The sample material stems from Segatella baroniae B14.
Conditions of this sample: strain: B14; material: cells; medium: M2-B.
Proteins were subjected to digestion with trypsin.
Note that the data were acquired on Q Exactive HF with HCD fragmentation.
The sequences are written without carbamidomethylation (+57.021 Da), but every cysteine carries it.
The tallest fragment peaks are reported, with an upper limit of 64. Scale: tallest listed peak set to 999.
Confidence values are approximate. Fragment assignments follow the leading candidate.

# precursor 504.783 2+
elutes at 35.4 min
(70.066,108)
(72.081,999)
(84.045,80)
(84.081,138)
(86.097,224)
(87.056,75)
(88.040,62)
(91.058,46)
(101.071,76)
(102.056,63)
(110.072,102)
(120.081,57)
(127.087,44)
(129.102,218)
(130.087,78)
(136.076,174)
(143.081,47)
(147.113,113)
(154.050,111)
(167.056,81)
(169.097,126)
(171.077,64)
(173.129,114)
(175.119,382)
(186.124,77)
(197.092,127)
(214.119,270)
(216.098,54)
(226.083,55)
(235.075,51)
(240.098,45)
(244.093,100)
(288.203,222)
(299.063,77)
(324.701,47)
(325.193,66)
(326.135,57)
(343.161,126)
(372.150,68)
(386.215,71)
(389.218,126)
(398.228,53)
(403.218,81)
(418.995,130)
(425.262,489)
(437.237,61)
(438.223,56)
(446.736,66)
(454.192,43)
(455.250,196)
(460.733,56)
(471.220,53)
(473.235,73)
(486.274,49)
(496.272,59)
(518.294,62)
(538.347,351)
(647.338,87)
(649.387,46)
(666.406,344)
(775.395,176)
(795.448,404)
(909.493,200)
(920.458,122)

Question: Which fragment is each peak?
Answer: imm. V at 72.081 | imm. E-18 at 84.045 | imm. L/I at 86.097 | imm. N at 87.056 | imm. Q at 101.071 | imm. E at 102.056 | imm. H at 110.072 | y1 at 175.119 | a2 at 186.124 | b2-17 at 197.092 | b2 at 214.119 | int NE-28 at 216.098 | int NE-18 at 226.083 | int NE at 244.093 | y2 at 288.203 | y5-17(2+) at 325.193 | b3-17 at 326.135 | b3 at 343.161 | int NEQ at 372.150 | y6-18(2+) at 389.218 | y6(2+) at 398.228 | y3 at 425.262 | y7-17(2+) at 446.736 | b4-17 at 454.192 | y7(2+) at 455.250 | b4 at 471.220 | precursor-17(2+) at 496.272 | y4 at 538.347 | y5 at 666.406 | y6 at 795.448 | y7 at 909.493

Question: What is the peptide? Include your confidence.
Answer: VNEQIHIR
Confidence in the match: 0.99